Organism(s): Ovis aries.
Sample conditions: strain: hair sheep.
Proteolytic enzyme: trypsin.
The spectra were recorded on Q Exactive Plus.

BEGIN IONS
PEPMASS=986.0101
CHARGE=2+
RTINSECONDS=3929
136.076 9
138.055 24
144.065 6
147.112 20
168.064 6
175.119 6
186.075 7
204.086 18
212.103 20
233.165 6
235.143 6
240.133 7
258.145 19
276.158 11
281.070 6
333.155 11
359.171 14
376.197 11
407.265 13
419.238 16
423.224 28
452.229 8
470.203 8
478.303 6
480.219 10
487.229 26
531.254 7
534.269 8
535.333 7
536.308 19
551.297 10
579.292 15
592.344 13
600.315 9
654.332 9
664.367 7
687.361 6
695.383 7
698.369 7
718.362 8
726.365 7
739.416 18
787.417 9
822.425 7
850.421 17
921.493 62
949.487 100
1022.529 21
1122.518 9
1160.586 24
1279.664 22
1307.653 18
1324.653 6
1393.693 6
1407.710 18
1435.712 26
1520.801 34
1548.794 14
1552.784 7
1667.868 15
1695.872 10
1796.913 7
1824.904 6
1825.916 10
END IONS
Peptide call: YVRPGGGYVPNFQLFEK [very strong, 99%]
Formula: C94H135N23O24; Monoisotopic mass: 1970.0050 Da; Precursor mass error: +0.3 ppm; Share of listed intensity explained: 71%; Cleavages seen: 10 of 16; Precursor neutral mass: 1970.006 Da; Residues the ladder does not order: Y1-R3, P4-G7, P10-N11
Ions assigned: 136.08: imm Y, 147.11: y1, 212.10: int PN, 235.14: a2, 258.15: y2-18, 276.16: y2, 359.17: int PNF, 419.24: b3, 423.22: y3, 487.23: int PNFQ, 531.25: int PGGGYV, 536.31: y4, 600.32: int PNFQL, 654.33: b12^2+, 664.37: y5, 687.36: b7, 718.36: b13^2+, 822.43: a8, 850.42: b8, 921.49: a9, 949.49: b9, 1022.53: y8, 1160.59: b11, 1279.66: a12, 1307.65: b12, 1324.65: y11-17, 1407.71: a13, 1435.71: b13, 1520.80: a14, 1548.79: b14, 1552.78: y14, 1667.87: a15, 1695.87: b15, 1796.91: a16, 1824.90: b16, 1825.92: b16 13C